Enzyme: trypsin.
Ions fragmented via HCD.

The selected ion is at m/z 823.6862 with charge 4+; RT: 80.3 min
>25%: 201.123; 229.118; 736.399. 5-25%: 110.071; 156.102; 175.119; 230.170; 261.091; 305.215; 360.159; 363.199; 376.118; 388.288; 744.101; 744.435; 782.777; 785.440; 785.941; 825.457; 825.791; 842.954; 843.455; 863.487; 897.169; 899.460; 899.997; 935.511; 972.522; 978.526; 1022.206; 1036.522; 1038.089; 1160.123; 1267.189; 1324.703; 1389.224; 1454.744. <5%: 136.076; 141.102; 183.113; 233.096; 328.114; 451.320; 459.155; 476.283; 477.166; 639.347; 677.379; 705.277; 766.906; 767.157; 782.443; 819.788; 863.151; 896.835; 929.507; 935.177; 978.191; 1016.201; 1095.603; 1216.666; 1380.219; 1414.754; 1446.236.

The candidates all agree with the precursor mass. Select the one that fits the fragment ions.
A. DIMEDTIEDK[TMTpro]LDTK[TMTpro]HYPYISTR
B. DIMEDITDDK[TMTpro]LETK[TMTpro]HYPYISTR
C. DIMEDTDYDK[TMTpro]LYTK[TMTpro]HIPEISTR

Answer: A

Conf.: very high
Peak assignments:
ion	m/z
immonium H	110.071
immonium Y	136.076
y(1)	175.119
a(2)	201.123
b(2)	229.118
int ME-CO	233.096
int ME	261.091
cleaved tag	305.215
b(3)	360.159
y(3)	363.199
int MED	376.118
y(4)	476.283
int MEDT	477.166
y(5)	639.347
int EDK[TMTpro]	677.379
b(6)	705.277
y(6)	736.399
y(13)+++	744.101
y(13)+++ M+1	744.435
y(14)+++	782.443
y(14)+++ M+1	782.777
y(10)++	785.440
y(10)++ M+1	785.941
y(15)+++	825.457
y(11)++	842.954
y(11)++ M+1	843.455
y(16)+++	863.151
y(16)+++ M+1	863.487
y(17)+++	896.835
y(7)	899.460
y(18)+++	935.177
y(19)+++	978.191
y(8)	1036.522